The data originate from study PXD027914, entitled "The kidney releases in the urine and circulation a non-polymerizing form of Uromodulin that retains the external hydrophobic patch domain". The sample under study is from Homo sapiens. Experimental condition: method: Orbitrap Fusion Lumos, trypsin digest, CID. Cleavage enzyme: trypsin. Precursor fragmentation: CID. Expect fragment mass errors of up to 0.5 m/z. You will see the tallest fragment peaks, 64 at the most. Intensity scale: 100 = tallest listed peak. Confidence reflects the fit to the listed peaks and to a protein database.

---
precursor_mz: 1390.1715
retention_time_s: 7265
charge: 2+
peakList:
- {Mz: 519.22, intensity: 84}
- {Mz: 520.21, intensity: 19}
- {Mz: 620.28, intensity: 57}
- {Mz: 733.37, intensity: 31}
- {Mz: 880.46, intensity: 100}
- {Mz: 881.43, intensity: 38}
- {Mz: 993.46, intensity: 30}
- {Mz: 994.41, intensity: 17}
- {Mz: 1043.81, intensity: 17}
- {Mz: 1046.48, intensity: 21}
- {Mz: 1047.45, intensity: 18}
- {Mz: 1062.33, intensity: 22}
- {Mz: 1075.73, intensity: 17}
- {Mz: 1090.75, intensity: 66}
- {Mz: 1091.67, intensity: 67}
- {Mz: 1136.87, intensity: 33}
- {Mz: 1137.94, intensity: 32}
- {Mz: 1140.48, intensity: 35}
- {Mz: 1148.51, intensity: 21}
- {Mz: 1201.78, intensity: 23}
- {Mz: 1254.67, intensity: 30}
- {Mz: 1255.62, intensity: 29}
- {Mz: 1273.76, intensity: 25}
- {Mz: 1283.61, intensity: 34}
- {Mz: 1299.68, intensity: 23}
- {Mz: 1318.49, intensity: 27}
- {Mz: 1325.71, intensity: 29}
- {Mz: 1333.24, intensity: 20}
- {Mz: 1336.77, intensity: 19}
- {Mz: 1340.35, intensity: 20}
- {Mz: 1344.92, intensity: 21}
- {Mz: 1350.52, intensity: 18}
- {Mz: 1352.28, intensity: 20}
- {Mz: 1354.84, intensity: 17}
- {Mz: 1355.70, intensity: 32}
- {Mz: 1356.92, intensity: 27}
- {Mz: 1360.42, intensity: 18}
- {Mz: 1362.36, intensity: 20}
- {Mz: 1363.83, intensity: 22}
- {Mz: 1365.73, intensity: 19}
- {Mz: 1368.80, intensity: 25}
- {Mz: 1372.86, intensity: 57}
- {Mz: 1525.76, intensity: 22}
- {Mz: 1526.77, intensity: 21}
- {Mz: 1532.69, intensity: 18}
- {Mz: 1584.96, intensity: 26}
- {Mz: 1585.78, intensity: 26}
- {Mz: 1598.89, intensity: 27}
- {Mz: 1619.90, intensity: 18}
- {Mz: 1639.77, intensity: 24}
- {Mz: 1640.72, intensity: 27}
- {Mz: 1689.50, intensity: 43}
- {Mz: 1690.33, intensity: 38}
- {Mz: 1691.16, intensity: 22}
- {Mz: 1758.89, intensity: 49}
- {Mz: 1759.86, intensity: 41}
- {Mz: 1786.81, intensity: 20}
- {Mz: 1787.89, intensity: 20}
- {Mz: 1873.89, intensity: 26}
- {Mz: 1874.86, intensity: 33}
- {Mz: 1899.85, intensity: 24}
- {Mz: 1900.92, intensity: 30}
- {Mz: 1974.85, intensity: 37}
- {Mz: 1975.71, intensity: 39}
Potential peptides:
1. ITYSIVQTN[Deamidated]C[Carbamidomethyl]SKENFLFLTPDC[Carbamidomethyl]K - 0.95
Modifications: deamidation on N9, carbamidomethylation on C10 and carbamidomethylation on C22 | Molecular formula: C123H191N29O40S2 | Matched intensity: 49% | Cleavages seen: 12 of 22 | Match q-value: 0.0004 | Protein: Kininogen-1 (KNG1, P01042) | Residues: 197-219 | Protein's organism: Homo sapiens | Measured neutral mass: 2778.328 Da
What each peak is:
519.22	y4
620.28	y5
733.37	y6
880.46	y7
993.46	y8
1140.48	y9
1254.67	y10
1598.89	y13
1758.89	y14
1873.89	y15
1974.85	y16
1201.78	y20++
1525.76	b13
1639.77	b14
1786.81	b15
1899.85	b16
1365.73	y11-H2O
520.21	y4 iso1
881.43	y7 iso1
994.41	y8 iso1
1255.62	y10 iso1
1526.77	b13 iso1
1640.72	b14 iso1
1759.86	y14 iso1
1787.89	b15 iso1
1874.86	y15 iso1
1900.92	b16 iso1
1975.71	y16 iso1